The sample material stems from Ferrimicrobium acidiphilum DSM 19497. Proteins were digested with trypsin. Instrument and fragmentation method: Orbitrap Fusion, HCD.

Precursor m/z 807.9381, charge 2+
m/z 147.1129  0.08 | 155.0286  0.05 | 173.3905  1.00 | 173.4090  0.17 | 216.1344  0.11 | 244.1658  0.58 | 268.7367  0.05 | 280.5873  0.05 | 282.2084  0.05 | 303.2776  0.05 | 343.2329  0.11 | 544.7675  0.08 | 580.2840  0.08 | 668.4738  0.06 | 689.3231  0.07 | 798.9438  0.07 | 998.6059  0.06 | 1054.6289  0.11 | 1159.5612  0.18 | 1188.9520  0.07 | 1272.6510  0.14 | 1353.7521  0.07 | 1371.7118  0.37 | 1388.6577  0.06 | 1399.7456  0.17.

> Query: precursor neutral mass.
With 1.00728 as the proton mass, (m/z − 1.00728) × 2 = 1613.862 Da.

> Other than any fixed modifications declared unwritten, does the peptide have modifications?
None to report.

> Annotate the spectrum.
* 244.1658 = y2
* 1371.7118 = b14
* 1159.5612 = b12
* 1399.7456 = y14
* 1272.6510 = b13
* 216.1344 = b2
* 343.2329 = y3
* 1054.6289 = y11
* 544.7675 = b11^2
* 147.1129 = y1
* 580.2840 = b12^2

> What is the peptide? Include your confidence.
  SKSEEGANATLALVPK, probability 0.99

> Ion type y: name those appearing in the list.
y1, y2, y3, y11 and y14.